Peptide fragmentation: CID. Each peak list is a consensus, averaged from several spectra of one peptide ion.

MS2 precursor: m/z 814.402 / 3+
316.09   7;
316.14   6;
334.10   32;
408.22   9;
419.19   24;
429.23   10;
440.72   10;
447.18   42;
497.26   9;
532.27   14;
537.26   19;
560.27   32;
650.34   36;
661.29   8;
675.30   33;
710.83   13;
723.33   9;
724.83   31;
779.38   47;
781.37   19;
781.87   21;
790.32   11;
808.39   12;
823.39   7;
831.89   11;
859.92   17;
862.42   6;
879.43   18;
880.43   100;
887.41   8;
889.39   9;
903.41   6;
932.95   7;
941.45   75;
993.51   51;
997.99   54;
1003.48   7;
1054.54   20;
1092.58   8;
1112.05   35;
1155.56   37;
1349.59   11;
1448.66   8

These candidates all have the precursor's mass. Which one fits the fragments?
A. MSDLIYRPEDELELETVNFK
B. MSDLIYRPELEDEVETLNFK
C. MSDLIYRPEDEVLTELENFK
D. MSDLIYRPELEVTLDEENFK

Selected: C, MSDLIYRPEDEVLTELENFK. Compare the matched b and y ions: 16 for A, 13 for B, 27 for C and 14 for D.

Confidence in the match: near certain, 99%
Annotated peaks: 316.09 b3-18, 316.14 SDL internal, 334.10 b3, 408.22 y3, 419.19 a4, 429.23 SDLI internal, 440.72 y7^2, 447.18 b4, 497.26 y8^2, 532.27 a5, 537.26 y4, 560.27 b5, 650.34 y5, 675.30 b11^2, 723.33 b6, 724.83 b12^2, 779.38 y6, 781.37 b13^2, 781.87 y13^2, 808.39 p-18^3, 831.89 b14^2, 859.92 y14^2, 879.43 b7, 880.43 y7, 887.41 b15-18^2, 932.95 y15-17^2, 941.45 y15^2, 993.51 y8, 997.99 y16^2, 1054.54 y17^2, 1092.58 y9, 1112.05 y18^2, 1155.56 y19^2, 1349.59 b11, 1448.66 b12